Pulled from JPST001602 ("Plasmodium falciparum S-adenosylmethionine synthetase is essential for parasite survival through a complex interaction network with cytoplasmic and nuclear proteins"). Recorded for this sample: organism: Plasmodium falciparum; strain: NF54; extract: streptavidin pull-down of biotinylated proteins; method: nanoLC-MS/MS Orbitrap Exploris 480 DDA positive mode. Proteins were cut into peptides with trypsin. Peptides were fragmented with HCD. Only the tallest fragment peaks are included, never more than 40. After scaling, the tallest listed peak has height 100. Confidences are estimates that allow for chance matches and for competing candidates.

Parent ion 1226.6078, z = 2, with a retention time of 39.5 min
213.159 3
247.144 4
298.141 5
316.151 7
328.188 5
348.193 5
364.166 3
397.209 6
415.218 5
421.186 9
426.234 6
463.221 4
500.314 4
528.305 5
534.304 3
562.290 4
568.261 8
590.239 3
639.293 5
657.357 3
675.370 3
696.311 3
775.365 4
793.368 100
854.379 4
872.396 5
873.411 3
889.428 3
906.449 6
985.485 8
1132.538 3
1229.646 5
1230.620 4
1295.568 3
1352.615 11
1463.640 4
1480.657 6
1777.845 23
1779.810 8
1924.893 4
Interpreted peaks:
364.166 y3
421.186 y4
568.261 y5
639.293 y6
696.311 y7
793.368 y8
906.449 y9
1295.568 y13
1352.615 y14
1480.657 y15
1777.845 y18
889.428 y18^2
1924.893 y19
213.159 b2
328.188 b3
415.218 b4
528.305 b5
675.370 b6
1463.640 y15-17
397.209 b4-18
657.357 b6-18
298.141 internal LDS-18
316.151 internal LDS
348.193 internal SLF
426.234 internal PTVQ
463.221 internal DSLF
590.239 internal PGAFGC(+57.02)
Plausible peptides:
1) VLDSLFPTVQGGTC(+57.02)AIPGAFGC(+57.02)GK (confident)
Mods: carbamidomethylation on C14 and carbamidomethylation on C22
Formula: C108H170N28O33S2
Calculated mass: 2451.1927 Da
Precursor mass error: +3.4 ppm
Explained intensity: 81%
Order not fixed by the main ion series: V1-L2, P7-V9, G12-A15, C22-K24